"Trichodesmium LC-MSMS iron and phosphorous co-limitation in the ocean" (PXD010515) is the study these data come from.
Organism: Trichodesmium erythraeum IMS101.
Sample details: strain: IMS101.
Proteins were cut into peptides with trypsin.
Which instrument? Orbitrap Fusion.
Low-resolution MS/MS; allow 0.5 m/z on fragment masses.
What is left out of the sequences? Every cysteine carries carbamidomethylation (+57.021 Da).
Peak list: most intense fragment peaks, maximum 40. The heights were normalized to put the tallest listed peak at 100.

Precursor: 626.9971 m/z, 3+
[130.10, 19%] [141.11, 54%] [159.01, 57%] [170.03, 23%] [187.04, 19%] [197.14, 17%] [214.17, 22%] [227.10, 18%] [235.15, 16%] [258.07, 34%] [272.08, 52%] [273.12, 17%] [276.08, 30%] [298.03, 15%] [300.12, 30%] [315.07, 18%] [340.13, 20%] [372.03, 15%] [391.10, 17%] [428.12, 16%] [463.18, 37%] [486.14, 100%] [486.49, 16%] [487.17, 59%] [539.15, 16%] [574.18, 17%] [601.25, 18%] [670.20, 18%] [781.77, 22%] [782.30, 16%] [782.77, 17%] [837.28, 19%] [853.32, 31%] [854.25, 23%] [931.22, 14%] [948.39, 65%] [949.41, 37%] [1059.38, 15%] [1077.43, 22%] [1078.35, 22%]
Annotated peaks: 276.08: y_2 +EK, 486.14: y_4 +PL, 601.25: y_5 +D, 948.39: y_8 +PHL, 539.15: y_9²⁺ +Q, 300.12: b_2 +LW, 428.12: b_3 +Q, 258.07: y_2-H2O, 574.18: b_9-H2O²⁺, 272.08: a_2, 670.20: y_11²⁺ or b_5-H2O, 159.01: imm W, 949.41: y_8+i
Leading candidate: LWQLFDQPHLDPLEK
ID confidence: 0.99
Formula: C89H131N21O24
Precursor error: +1.0 ppm
Explained intensity: 45%
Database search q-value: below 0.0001
Protein match: Glutamate--cysteine ligase, putative (Tery_0242, Q119U6)
Protein positions: 248-262